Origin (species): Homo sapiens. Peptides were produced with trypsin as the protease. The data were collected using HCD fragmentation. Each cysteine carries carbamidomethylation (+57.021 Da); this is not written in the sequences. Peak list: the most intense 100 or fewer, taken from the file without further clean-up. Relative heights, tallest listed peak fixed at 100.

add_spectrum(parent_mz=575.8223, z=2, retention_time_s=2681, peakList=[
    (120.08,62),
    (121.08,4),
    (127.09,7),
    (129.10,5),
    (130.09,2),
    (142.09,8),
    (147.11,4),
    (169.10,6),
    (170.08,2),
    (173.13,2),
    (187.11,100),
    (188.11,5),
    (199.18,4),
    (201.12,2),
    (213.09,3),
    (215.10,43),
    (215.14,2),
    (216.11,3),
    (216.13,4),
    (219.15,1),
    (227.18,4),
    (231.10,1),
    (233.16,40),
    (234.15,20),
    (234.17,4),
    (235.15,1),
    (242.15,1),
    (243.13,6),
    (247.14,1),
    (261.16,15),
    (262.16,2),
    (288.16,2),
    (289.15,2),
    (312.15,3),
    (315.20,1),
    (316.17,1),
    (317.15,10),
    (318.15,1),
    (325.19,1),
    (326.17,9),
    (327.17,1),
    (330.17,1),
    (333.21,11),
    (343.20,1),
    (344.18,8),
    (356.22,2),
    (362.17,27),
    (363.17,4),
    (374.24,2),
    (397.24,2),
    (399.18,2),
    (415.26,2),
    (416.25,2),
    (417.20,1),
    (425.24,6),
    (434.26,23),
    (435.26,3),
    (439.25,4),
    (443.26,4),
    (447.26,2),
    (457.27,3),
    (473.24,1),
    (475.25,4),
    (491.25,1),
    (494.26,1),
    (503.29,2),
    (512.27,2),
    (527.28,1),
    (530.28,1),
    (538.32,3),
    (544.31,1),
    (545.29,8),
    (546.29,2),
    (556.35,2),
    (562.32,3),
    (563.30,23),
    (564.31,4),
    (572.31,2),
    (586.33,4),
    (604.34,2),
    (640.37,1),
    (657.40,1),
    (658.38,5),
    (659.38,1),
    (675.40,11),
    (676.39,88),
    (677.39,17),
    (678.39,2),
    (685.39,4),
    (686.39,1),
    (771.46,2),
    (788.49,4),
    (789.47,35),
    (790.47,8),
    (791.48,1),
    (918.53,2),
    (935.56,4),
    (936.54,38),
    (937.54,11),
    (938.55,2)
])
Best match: DVFIIQ[Deamidated]TVSK
Conf.: firm, 99%
Chemical formula: C53H87N11O17; Bonds covered: 8 of 9; Precursor neutral mass: 1149.630 Da; Order not fixed by the main ion series: D1-V2
Labelled peaks: Imm-F 120.08 | Imm-F isotope 121.08 | y1-H2O+ 129.10 | y1-NH3+ 130.09 | y1+ 147.11 | int TV-CO 173.13 | a2+ 187.11 | a2+ isotope 188.11 | int II-CO 199.18 | int TV 201.12 | int Q[Deamidated]T-H2O 213.09 | b2+ 215.10 | int IQ[Deamidated]-CO 215.14 | b2+ isotope 216.11 | y2-H2O+ 216.13 | int VF-CO 219.15 | int II 227.18 | int Q[Deamidated]T 231.10 | int FI-CO 233.16 | y2+ 234.15 | int FI-CO isotope 234.17 | y2+ isotope 235.15 | int IQ[Deamidated] 243.13 | int VF 247.14 | int FI 261.16 | int FI isotope 262.16 | int TVS 288.16 | y3-H2O+ 315.20 | int IQ[Deamidated]T-H2O 326.17 | int IQ[Deamidated]T-H2O isotope 327.17 | y3+ 333.21 | int IQ[Deamidated]T 344.18 | int IIQ[Deamidated] 356.22 | b3+ 362.17 | b3+ isotope 363.17 | int FII 374.24 | y4-H2O+ 416.25 | int Q[Deamidated]TVS 417.20 | y4+ 434.26 | y4+ isotope 435.26 | a4+ 447.26 | int IIQ[Deamidated]T 457.27 | b4+ 475.25 | int FIIQ[Deamidated] 503.29 | y5-H2O+ 545.29 | y5-H2O+ isotope 546.29 | y5+ 563.30 | y5+ isotope 564.31 | y6-H2O+ 658.38 | y6-H2O+ isotope 659.38 | y6+ 676.39 | y6+ isotope 677.39 | y6+ 2nd isotope 678.39 | y7-H2O+ 771.46 | y7+ 789.47 | y7+ isotope 790.47 | y8-H2O+ 918.53 | y8+ 936.54 | y8+ isotope 937.54 | y8+ 2nd isotope 938.55